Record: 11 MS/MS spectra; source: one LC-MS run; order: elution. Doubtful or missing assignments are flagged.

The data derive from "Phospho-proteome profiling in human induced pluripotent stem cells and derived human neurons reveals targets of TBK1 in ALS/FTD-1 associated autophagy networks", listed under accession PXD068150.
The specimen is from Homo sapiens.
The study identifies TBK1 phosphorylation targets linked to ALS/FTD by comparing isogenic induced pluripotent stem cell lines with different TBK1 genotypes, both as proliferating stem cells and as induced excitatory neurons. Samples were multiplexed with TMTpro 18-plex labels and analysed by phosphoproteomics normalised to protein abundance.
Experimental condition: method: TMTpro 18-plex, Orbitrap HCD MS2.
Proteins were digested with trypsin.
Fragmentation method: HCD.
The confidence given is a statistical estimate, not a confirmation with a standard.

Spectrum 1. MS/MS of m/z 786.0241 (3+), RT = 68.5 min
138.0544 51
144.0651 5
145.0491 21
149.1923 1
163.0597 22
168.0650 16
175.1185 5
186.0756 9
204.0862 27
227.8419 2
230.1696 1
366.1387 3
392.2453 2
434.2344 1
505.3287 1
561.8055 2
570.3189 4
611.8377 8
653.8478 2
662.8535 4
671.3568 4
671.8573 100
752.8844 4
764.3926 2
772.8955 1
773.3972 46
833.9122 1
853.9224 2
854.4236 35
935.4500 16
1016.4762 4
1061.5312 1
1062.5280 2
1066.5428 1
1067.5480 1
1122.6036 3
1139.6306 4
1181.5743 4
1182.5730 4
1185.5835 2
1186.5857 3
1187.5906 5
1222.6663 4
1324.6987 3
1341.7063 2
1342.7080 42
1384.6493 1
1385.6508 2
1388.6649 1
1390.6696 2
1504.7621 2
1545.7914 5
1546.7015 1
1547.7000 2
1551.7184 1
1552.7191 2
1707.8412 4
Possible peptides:
1. [+304.2071]-SLSN[+1216.4229]STAR, 0.90
Mods: a TMTpro tag on the N-terminus and an N-glycan of composition HexNAc2Hex5 on N4
Monoisotopic mass: 2355.0496 Da
Error: +0.4 ppm
Bonds covered: 4 of 7
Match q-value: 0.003
Species: Homo sapiens
Annotated peaks: 138.0544 (HexNAc fragment); 144.0651 (HexNAc fragment); 168.0650 (HexNAc-2H2O); 175.1185 (y1); 186.0756 (HexNAc-H2O); 204.0862 (HexNAc); 366.1387 (HexHexNAc); 392.2453 (b1); 434.2344 (y4); 505.3287 (b2); 570.3189 (Y0²⁺); 671.8573 (Y1²⁺); 773.3972 (Y2²⁺); 854.4236 (Y3²⁺); 935.4500 (Y4²⁺); 1016.4762 (Y5²⁺); 1139.6306 (Y0); 1342.7080 (Y1); 1545.7914 (Y2); 1707.8412 (Y3)

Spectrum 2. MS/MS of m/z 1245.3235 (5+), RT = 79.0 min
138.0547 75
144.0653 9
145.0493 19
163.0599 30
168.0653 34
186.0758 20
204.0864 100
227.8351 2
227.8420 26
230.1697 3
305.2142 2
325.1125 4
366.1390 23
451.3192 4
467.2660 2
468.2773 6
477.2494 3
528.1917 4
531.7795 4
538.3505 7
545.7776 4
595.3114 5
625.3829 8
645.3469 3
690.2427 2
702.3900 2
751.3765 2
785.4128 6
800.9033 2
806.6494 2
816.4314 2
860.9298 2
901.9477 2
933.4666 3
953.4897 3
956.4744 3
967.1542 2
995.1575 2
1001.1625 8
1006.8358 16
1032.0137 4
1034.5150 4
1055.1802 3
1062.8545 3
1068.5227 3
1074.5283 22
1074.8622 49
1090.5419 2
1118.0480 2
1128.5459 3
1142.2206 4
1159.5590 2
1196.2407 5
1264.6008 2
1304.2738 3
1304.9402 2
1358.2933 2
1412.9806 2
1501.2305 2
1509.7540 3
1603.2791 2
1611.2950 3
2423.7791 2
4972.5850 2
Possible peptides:
1. [+304.2071]-YPHNHHVVNNTLEGNC[+57.0215]SSK[+304.2071] with an N-glycan of about 3406 Da, composition not settled, taking the precursor as the M+1 isotope peak, 0.90
Annotated peaks: 138.0547 (HexNAc fragment); 144.0653 (HexNAc fragment); 168.0653 (HexNAc-2H2O); 186.0758 (HexNAc-H2O); 204.0864 (HexNAc); 305.2142 (whole tag); 366.1390 (HexHexNAc); 451.3192 (y1); 468.2773 (b1); 477.2494 (b5²⁺); 528.1917 (Hex2HexNAc); 538.3505 (y2); 545.7776 (b6²⁺); 595.3114 (b7²⁺); 625.3829 (y3); 702.3900 (b3); 785.4128 (y4); 800.9033 (b11-NH3²⁺); 816.4314 (b4); 953.4897 (b5); 956.4744 (y6); 1006.8358 (Y1³⁺); 1074.5283 (Y2³⁺); 1074.8622 (Y2³⁺ M+1); 1090.5419 (b6); 1128.5459 (Y3³⁺); 1611.2950 (Y2²⁺)

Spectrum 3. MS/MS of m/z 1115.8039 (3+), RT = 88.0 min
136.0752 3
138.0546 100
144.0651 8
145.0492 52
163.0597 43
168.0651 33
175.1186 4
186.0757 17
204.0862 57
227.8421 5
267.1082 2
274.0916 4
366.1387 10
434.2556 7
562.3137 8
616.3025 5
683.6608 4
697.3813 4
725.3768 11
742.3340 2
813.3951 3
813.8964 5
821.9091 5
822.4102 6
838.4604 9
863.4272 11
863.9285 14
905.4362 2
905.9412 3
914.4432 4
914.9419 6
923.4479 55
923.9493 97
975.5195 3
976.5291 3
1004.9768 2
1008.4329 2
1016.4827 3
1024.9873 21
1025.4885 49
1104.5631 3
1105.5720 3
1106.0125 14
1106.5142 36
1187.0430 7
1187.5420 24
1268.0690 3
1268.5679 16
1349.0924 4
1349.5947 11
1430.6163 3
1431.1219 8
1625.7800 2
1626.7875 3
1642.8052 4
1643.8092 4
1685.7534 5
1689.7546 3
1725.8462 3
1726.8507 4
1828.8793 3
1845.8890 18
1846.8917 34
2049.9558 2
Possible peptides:
1. [+304.2071]-EQYIHEN[+1702.5813]YSR, 0.90
Mods: a TMTpro tag on the N-terminus and an N-glycan of composition HexNAc2Hex8 on N7
Monoisotopic mass: 3344.3885 Da
Error: +0.4 ppm
Bonds covered: 7 of 9
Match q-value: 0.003
Species: Homo sapiens
Annotated peaks: 136.0752 (imm(Y)); 138.0546 (HexNAc fragment); 144.0651 (HexNAc fragment); 168.0651 (HexNAc-2H2O); 175.1186 (y1); 186.0757 (HexNAc-H2O); 204.0862 (HexNAc); 267.1082 (internal HE); 366.1387 (HexHexNAc); 434.2556 (b1); 562.3137 (b2); 683.6608 (Y2³⁺); 697.3813 (a3); 725.3768 (b3); 821.9091 (Y0²⁺); 822.4102 (Y0²⁺ M+1); 838.4604 (b4); 923.4479 (Y1²⁺); 923.9493 (Y1²⁺ M+1); 975.5195 (b5); 976.5291 (b5 M+1); 1024.9873 (Y2²⁺); 1025.4885 (Y2²⁺ M+1); 1104.5631 (b6); 1105.5720 (b6 M+1); 1106.0125 (Y3²⁺); 1106.5142 (Y3²⁺ M+1); 1187.0430 (Y4²⁺); 1268.0690 (Y5²⁺); 1642.8052 (Y0); 1643.8092 (Y0 M+1); 1845.8890 (Y1); 1846.8917 (Y1 M+1)

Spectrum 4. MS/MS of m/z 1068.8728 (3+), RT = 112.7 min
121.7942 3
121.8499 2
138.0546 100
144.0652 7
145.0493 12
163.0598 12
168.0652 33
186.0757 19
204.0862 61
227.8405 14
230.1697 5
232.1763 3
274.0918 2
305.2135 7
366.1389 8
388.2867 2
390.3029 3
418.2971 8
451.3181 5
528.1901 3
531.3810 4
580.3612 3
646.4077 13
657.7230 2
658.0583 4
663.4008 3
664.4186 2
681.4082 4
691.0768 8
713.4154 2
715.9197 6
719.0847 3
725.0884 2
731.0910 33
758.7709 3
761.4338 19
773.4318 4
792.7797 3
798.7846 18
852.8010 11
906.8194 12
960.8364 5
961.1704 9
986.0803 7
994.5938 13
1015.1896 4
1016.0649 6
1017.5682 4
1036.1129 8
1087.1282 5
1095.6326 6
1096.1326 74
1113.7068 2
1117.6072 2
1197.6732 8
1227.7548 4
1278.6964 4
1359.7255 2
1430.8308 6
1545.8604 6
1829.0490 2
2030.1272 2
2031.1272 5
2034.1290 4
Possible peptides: no peptide assigned

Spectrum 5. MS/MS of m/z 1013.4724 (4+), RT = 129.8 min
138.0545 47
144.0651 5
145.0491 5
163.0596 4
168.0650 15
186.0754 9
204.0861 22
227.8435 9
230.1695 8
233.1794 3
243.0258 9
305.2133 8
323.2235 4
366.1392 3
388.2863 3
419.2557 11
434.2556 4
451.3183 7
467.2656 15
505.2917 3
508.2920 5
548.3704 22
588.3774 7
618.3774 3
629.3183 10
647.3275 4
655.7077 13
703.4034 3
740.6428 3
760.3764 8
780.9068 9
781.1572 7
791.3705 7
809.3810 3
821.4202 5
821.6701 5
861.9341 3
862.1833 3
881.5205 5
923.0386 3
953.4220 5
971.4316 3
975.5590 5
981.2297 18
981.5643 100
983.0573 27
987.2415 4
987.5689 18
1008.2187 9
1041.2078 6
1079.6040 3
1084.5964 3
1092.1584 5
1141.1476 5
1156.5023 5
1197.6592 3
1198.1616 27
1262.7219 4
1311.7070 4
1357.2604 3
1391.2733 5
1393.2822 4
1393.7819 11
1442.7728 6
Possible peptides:
1. [+304.2071]-EAINITLDHK[+304.2071], glycosylated (about 2288 Da of glycan, composition uncertain), taking the precursor as the M+1 isotope peak, 0.90
Annotated peaks: 138.0545 (HexNAc fragment); 144.0651 (HexNAc fragment); 168.0650 (HexNAc-2H2O); 186.0754 (HexNAc-H2O); 204.0861 (HexNAc); 305.2133 (whole tag); 366.1392 (HexHexNAc); 434.2556 (b1); 451.3183 (y1); 505.2917 (b2); 588.3774 (y2); 618.3774 (b3); 655.7077 (Y1³⁺); 703.4034 (y3); 881.5205 (Y0²⁺); 983.0573 (Y1²⁺); 1084.5964 (Y2²⁺); 1311.7070 (b9)

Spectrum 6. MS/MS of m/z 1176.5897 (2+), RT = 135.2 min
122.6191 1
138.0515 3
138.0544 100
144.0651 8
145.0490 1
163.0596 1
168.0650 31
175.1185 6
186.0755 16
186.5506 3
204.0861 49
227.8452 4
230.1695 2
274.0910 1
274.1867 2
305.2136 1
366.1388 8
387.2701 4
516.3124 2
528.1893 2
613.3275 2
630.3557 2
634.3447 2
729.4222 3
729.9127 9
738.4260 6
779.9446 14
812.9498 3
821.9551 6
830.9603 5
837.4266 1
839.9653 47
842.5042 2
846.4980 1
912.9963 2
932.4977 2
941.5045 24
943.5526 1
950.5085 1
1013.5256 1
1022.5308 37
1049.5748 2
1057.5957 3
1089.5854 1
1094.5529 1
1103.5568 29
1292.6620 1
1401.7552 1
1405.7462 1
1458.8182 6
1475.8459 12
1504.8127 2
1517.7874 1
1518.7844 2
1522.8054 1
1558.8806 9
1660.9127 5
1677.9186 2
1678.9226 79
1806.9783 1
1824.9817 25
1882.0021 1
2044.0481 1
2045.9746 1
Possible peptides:
1. [+304.2071]-N[+876.3223]NTIVNELVR, 0.90
Mods: a TMTpro tag on the N-terminus and an N-glycan of composition HexNAc2Hex2Fuc1 on N1
Monoisotopic mass: 2351.1651 Da
Error: -0.1 ppm
Bonds covered: 9 of 9
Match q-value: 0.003
Species: Homo sapiens
Annotated peaks: 138.0544 (HexNAc fragment); 144.0651 (HexNAc fragment); 168.0650 (HexNAc-2H2O); 175.1185 (y1); 186.0755 (HexNAc-H2O); 204.0861 (HexNAc); 274.1867 (y2); 305.2136 (whole tag); 366.1388 (HexHexNAc); 387.2701 (y3); 516.3124 (y4); 528.1893 (Hex2HexNAc); 613.3275 (y5-NH3); 630.3557 (y5); 634.3447 (b3); 729.4222 (y6); 738.4260 (Y0²⁺); 839.9653 (Y1²⁺); 842.5042 (y7); 846.4980 (b5); 912.9963 (Y1+Fuc²⁺); 941.5045 (Y2²⁺); 943.5526 (y8); 1022.5308 (Y3²⁺); 1057.5957 (y9); 1089.5854 (b7); 1103.5568 (Y4²⁺); 1475.8459 (Y0); 1678.9226 (Y1); 1824.9817 (Y1+Fuc); 1882.0021 (Y2); 2044.0481 (Y3)

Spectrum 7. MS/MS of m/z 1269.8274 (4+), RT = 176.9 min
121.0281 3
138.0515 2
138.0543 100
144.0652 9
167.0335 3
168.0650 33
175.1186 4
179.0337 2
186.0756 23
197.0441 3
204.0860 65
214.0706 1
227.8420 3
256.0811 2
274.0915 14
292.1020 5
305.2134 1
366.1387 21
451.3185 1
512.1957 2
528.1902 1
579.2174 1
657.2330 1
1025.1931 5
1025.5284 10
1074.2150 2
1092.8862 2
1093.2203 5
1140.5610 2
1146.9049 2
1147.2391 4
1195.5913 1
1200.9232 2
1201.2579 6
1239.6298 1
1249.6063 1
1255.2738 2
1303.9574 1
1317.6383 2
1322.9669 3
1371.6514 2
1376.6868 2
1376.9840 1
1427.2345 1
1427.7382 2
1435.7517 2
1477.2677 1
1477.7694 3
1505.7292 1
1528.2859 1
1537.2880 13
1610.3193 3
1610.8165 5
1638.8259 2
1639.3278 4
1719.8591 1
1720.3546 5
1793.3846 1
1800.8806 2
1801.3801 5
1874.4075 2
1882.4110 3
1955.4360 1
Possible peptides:
1. [+304.2071]-TNSTFVQALVEHVK[+304.2071]EEC[+57.0215]DR plus an N-glycan near 2206 Da; its composition is open, 0.90
Annotated peaks: 138.0543 (HexNAc fragment); 144.0652 (HexNAc fragment); 168.0650 (HexNAc-2H2O); 175.1186 (y1); 186.0756 (HexNAc-H2O); 204.0860 (HexNAc); 274.0915 (NeuAc-H2O); 292.1020 (NeuAc); 305.2134 (whole tag); 366.1387 (HexHexNAc); 512.1957 (HexHexNAcFuc); 528.1902 (Hex2HexNAc); 579.2174 (y4); 657.2330 (HexHexNAcNeuAc); 1025.1931 (Y1³⁺); 1025.5284 (Y1³⁺ M+1); 1092.8862 (Y2³⁺); 1093.2203 (Y2³⁺ M+1); 1140.5610 (y6); 1146.9049 (Y3³⁺); 1147.2391 (Y3³⁺ M+1); 1200.9232 (Y4³⁺); 1201.2579 (Y4³⁺ M+1); 1239.6298 (y7); 1376.6868 (y8); 1435.7517 (Y0²⁺); 1477.7694 (b11-NH3); 1505.7292 (y9); 1537.2880 (Y1²⁺); 1610.3193 (Y1+Fuc²⁺); 1610.8165 (Y1+Fuc²⁺ M+1); 1638.8259 (Y2²⁺); 1639.3278 (Y2²⁺ M+1); 1719.8591 (Y3²⁺); 1720.3546 (Y3²⁺ M+1); 1800.8806 (Y4²⁺); 1801.3801 (Y4²⁺ M+1)

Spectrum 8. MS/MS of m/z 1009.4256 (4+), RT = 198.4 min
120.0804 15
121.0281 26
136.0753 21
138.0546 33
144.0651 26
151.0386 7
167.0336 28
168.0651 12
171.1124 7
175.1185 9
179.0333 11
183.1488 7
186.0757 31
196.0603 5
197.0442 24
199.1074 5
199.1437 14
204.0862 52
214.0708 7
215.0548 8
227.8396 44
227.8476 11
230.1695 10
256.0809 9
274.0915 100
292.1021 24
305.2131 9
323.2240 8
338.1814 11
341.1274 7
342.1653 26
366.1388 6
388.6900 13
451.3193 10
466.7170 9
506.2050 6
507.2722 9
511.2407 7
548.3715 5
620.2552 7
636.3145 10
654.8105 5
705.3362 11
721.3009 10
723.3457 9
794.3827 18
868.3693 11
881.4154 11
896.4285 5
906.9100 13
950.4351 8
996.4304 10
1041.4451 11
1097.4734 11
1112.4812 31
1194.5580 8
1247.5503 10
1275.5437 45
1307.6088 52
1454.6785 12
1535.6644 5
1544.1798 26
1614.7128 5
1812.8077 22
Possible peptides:
1. [+304.2071]-SDESASC[+57.0215]AYPTC[+57.0215]FPLTQFTC[+57.0215]NNGR with O-linked sugar of composition HexNAc1Hex1NeuAc2 (+947.323 Da); the site is not settled, 0.90
Annotated peaks: 120.0804 (imm(F)); 136.0753 (imm(Y)); 138.0546 (HexNAc fragment); 144.0651 (HexNAc fragment); 168.0651 (HexNAc-2H2O); 171.1124 (internal PT-CO); 175.1185 (y1); 186.0757 (HexNAc-H2O); 199.1074 (internal PT); 204.0862 (HexNAc); 274.0915 (NeuAc-H2O); 292.1021 (NeuAc); 305.2131 (whole tag); 366.1388 (HexHexNAc); 506.2050 (internal PTC[+57.0215]F); 507.2722 (b2); 620.2552 (y5); 636.3145 (b3); 705.3362 (b4-H2O); 721.3009 (y6); 723.3457 (b4); 794.3827 (b5); 868.3693 (y7); 881.4154 (b6); 906.9100 (y15²⁺); 996.4304 (y8); 1041.4451 (b7); 1097.4734 (y9); 1112.4812 (b8); 1247.5503 (a9); 1275.5437 (b9); 1307.6088 (y11); 1454.6785 (y12); 1544.1798 (Y0²⁺); 1614.7128 (y13); 1812.8077 (y15)

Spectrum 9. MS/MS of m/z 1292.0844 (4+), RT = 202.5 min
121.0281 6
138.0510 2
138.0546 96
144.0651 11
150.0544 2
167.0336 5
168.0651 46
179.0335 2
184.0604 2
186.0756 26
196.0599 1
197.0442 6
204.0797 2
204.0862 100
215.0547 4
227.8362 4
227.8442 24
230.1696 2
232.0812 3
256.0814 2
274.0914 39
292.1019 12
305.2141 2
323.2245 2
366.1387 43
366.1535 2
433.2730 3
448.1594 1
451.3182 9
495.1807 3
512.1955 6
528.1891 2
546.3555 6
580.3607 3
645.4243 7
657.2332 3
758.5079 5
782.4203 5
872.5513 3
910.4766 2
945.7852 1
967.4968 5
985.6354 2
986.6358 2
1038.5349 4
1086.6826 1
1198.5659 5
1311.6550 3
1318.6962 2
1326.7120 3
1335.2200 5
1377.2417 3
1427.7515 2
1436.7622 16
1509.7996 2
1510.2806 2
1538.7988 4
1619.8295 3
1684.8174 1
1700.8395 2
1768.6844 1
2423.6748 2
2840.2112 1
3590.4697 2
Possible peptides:
1. [+304.2071]-QLVLNLTGNTLC[+57.0215]AGGASDEK[+304.2071] plus an N-glycan near 2496 Da; its composition is open, 0.90
Annotated peaks: 138.0546 (HexNAc fragment); 144.0651 (HexNAc fragment); 168.0651 (HexNAc-2H2O); 186.0756 (HexNAc-H2O); 204.0862 (HexNAc); 274.0914 (NeuAc-H2O); 292.1019 (NeuAc); 305.2141 (whole tag); 366.1387 (HexHexNAc); 433.2730 (b1); 451.3182 (y1); 528.1891 (Hex2HexNAc); 546.3555 (b2); 580.3607 (y2); 645.4243 (b3); 657.2332 (HexHexNAcNeuAc); 758.5079 (b4); 782.4203 (y4); 872.5513 (b5); 910.4766 (y6); 967.4968 (y7); 985.6354 (b6); 986.6358 (b6 M+1); 1038.5349 (y8); 1086.6826 (b7); 1198.5659 (y9); 1311.6550 (y10); 1335.2200 (Y0²⁺); 1436.7622 (Y1²⁺); 1684.8174 (y14)

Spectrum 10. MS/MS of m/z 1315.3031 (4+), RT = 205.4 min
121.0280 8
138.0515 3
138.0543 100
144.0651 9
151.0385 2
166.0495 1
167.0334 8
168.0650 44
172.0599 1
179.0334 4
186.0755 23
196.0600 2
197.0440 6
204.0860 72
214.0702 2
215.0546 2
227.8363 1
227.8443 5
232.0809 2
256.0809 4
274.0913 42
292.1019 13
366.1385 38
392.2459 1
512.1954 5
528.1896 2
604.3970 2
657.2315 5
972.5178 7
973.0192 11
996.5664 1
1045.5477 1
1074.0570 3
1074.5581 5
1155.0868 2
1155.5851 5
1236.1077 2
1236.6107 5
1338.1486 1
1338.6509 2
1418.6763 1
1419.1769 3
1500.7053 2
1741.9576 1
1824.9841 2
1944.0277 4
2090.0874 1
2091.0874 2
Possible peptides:
1. [+304.2071]-SLVTQYLNATGNR plus an N-glycan near 3517 Da; its composition is open, 0.90
Annotated peaks: 138.0543 (HexNAc fragment); 144.0651 (HexNAc fragment); 168.0650 (HexNAc-2H2O); 186.0755 (HexNAc-H2O); 204.0860 (HexNAc); 274.0913 (NeuAc-H2O); 292.1019 (NeuAc); 366.1385 (HexHexNAc); 392.2459 (b1); 528.1896 (Hex2HexNAc); 604.3970 (b3); 657.2315 (HexHexNAcNeuAc); 972.5178 (Y1²⁺); 973.0192 (Y1²⁺ M+1); 996.5664 (b6); 1074.0570 (Y2²⁺); 1074.5581 (Y2²⁺ M+1); 1155.0868 (Y3²⁺); 1155.5851 (Y3²⁺ M+1); 1236.1077 (Y4²⁺); 1236.6107 (y11); 1944.0277 (Y1)

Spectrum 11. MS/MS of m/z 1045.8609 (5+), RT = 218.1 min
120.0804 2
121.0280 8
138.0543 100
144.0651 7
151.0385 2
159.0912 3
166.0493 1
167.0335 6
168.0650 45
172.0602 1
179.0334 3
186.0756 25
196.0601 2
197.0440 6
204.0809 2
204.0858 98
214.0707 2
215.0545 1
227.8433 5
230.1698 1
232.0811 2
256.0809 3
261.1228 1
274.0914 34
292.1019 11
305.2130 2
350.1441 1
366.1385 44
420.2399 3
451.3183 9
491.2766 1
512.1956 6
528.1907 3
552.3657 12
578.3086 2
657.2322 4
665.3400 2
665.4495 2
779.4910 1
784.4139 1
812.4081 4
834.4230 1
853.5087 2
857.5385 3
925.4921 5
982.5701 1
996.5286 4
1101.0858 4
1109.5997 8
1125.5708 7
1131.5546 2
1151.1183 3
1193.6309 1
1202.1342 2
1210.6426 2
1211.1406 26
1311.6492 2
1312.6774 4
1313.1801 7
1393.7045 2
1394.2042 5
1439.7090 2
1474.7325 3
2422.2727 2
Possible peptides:
1. [+304.2071]-DASSFLAEWQN[+3007.0580]ITK[+304.2071], 0.90
Mods: a TMTpro tag on the N-terminus, an N-glycan of composition HexNAc5Hex6Fuc1NeuAc3 on N11 and a TMTpro tag on K14
Monoisotopic mass: 5224.2506 Da
Error: +3.3 ppm
Bonds covered: 13 of 13
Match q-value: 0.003
Species: Homo sapiens
Annotated peaks: 120.0804 (imm(F)); 138.0543 (HexNAc fragment); 144.0651 (HexNAc fragment); 159.0912 (imm(W)); 168.0650 (HexNAc-2H2O); 186.0756 (HexNAc-H2O); 204.0858 (HexNAc); 274.0914 (NeuAc-H2O); 292.1019 (NeuAc); 305.2130 (whole tag); 366.1385 (HexHexNAc); 420.2399 (b1); 451.3183 (y1); 491.2766 (b2); 512.1956 (HexHexNAcFuc); 528.1907 (Hex2HexNAc); 552.3657 (y2); 578.3086 (b3); 657.2322 (HexHexNAcNeuAc); 665.3400 (b4); 665.4495 (y3); 779.4910 (y4); 784.4139 (a5); 812.4081 (b5); 925.4921 (b6); 996.5286 (b7); 1109.5997 (Y0²⁺); 1125.5708 (b8); 1211.1406 (Y1²⁺); 1311.6492 (b9); 1312.6774 (Y2²⁺); 1313.1801 (Y2²⁺ M+1); 1393.7045 (Y3²⁺); 1394.2042 (Y3²⁺ M+1); 1439.7090 (b10); 1474.7325 (Y4²⁺)